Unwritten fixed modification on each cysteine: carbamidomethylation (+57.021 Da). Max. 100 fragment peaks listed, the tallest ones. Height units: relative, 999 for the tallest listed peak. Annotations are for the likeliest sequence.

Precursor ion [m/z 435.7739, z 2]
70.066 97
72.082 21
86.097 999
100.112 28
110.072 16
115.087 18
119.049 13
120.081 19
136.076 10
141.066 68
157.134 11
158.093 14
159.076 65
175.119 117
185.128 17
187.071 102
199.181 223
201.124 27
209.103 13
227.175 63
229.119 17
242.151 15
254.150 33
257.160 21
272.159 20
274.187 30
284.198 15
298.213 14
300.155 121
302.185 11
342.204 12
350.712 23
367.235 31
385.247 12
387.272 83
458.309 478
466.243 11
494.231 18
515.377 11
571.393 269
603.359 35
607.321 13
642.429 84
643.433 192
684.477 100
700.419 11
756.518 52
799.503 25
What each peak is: 86.097 is immonium L/I, 458.309 is y4, 571.393 is y5, 199.181 is int. LL-CO, 300.155 is b3, 175.119 is y1, 187.071 is b2, 684.477 is y6, 387.272 is y3, 159.076 is a2, 227.175 is int. LL, 274.187 is y2, 201.124 is int. DL-CO, 799.503 is y7, 257.160 is y2-NH3, 72.082 is immonium V, 272.159 is a3, 185.128 is int. LA, 229.119 is int. DL, 284.198 is int. ALV, 158.093 is y1-NH3, 298.213 is int. LLA, 342.204 is int. DLL, 157.134 is int. LA-CO
Top hit: ADLLALVR
Certainty: 0.99
Alternative assignments: none in contention
Modifications: none
Chemical formula: C39H71N11O11
Calculated monoisotopic mass: 869.5335 Da
Explained intensity: 77%
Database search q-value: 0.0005
Precursor neutral mass: 869.533 Da
Stretches of unproven order: none

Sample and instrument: Origin (species): Methylocystis hydrogenophila. Proteins were cut into peptides with trypsin. Spectrometer: Q Exactive.